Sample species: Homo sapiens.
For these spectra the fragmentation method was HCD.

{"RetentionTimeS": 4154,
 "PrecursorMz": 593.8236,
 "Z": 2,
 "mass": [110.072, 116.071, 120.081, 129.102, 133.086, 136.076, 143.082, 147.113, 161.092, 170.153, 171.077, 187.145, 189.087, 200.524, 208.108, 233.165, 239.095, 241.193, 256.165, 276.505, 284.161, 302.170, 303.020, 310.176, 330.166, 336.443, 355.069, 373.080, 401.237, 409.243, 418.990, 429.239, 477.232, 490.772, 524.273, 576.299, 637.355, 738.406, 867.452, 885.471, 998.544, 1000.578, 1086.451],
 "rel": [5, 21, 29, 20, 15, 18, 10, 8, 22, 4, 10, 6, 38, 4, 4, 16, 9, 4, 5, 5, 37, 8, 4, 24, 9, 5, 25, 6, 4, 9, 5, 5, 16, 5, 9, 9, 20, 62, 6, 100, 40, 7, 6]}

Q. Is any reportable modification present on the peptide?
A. No modifications to list.

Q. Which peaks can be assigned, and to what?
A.
147.113 y1 +K
310.176 y2 +Y
409.243 y3 +V
524.273 y4 +D
637.355 y5 +L
738.406 y6 +T
885.471 y7 +F
998.544 y8 +I
189.087 b2 +ST
302.170 b3 +I
129.102 y1-18
867.452 y7-18
490.772 y8-18^2+
171.077 b2-18
284.161 b3-18
161.092 a2
330.166 int TLD
477.232 int FTLD
120.081 Imm-F
136.076 Imm-Y

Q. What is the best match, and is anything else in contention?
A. STIFTLDVYK
Confidence: secure, 99%

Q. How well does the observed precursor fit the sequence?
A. Calculated m/z 593.8213 implies an error of +3.8 ppm.

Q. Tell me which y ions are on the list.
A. y1, y2, y3, y4, y5, y6, y7 and y8.

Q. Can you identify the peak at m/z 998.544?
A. Assignment for m/z 998.544: y8, i.e. the last 8 residues (IFTLDVYK), charge 1+.

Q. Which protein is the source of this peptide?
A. Sodium/myo-inositol cotransporter (SLC5A3, P53794), residues 387 to 396.